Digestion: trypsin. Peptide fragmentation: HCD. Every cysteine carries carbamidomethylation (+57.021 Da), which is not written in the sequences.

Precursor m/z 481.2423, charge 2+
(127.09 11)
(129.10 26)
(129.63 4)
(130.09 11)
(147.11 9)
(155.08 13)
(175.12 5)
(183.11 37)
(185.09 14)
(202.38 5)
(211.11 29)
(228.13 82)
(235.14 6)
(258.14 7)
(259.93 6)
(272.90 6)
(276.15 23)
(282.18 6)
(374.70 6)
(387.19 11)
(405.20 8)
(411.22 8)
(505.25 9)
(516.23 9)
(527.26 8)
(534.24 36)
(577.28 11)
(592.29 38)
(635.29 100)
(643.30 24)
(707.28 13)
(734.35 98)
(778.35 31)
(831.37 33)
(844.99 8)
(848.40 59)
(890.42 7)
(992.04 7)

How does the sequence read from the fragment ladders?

For the precursor at m/z 481.2423 in charge state 2+, the neutral mass is 960.470 Da.

y ions: C-terminus first, starting mass water plus a proton (19.018):
y1 147.11: +128.09 = K
y2 276.15: +129.04 = E
y3 405.20: +129.05 = a gap consistent with E
y4 534.24: +129.04 = E
y5 635.29: +101.05 = T
y6 734.35: +99.06 = V
y7 848.40: +114.05 = N
From the last y ion to the whole peptide (MH+): 113.08 = L/I

These steps get as far as LNVTE[gap 129.05]EK, leaving the gaps open. Any L could be I.

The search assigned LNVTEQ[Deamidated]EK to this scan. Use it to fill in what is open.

Q[Deamidated] accounts for the 129.05 gap (calc. 129.043).
Calculated mass 960.476 Da; observed 960.470 Da.

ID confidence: 0.99
Interpreted peaks: y1 = 147.11 | y2 = 276.15 | y3 = 405.20 | y4 = 534.24 | y5 = 635.29 | y6 = 734.35 | y7 = 848.40 | b2 = 228.13 | y1-18 = 129.10 | y1-17 = 130.09 | y2-18 = 258.14 | y3-18 = 387.19 | y4-18 = 516.23 | y7-17 = 831.37 | b2-17 = 211.11 | b4-17 = 411.22